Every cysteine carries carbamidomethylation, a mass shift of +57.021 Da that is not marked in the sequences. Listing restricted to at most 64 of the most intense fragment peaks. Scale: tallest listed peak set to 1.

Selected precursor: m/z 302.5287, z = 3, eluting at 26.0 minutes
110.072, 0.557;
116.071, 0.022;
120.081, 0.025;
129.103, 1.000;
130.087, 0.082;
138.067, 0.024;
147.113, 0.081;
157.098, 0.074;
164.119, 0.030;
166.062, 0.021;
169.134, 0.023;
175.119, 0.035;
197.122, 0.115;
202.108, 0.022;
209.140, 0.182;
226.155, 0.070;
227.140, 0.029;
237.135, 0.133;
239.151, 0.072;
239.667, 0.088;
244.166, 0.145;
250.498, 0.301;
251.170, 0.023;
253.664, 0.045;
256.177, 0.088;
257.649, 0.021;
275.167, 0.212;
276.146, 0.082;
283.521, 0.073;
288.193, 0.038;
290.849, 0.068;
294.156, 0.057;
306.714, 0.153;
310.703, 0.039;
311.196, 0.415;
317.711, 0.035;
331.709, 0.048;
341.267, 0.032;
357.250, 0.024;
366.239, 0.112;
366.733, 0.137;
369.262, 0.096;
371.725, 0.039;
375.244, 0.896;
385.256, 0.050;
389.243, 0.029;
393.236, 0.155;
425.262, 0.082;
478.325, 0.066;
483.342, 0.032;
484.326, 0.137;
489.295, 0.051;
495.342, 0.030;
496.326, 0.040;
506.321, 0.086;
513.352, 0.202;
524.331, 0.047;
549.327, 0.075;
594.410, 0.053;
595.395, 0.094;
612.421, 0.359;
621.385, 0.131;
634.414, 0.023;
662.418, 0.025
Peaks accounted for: [(110.072, "immonium H"), (129.103, "a2"), (130.087, "y1-NH3"), (147.113, "y1"), (157.098, "b2"), (209.140, "internal-VH-CO"), (226.155, "y2-H2O"), (227.140, "y2-NH3"), (237.135, "internal-VH"), (244.166, "y2"), (250.498, "y6^3"), (256.177, "internal-VR"), (275.167, "b5^2"), (276.146, "b3-H2O"), (283.521, "y7^3"), (294.156, "b3"), (306.714, "y5^2"), (331.709, "b6^2"), (357.250, "y3"), (366.733, "y6-NH3^2"), (369.262, "internal-VRI"), (371.725, "b7-NH3^2"), (375.244, "y6^2"), (393.236, "internal-HVR"), (495.342, "y4-H2O"), (496.326, "y4-NH3"), (506.321, "internal-HVRI"), (513.352, "y4"), (549.327, "b5"), (595.395, "y5-NH3"), (612.421, "y5")]
Interpretation: GVHVRIPK [99%]
Mods: none; Chemical formula: C41H72N14O9; Precursor error: +4.0 ppm; Explained intensity: 73%; Protein: Creatine kinase S-type, mitochondrial (CKMT2, P17540); Position in protein: 328-335; Precursor neutral mass: 904.564 Da; Order not shown by the fragments: none

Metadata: The sample was obtained from Homo sapiens. MS/MS fragmentation: HCD.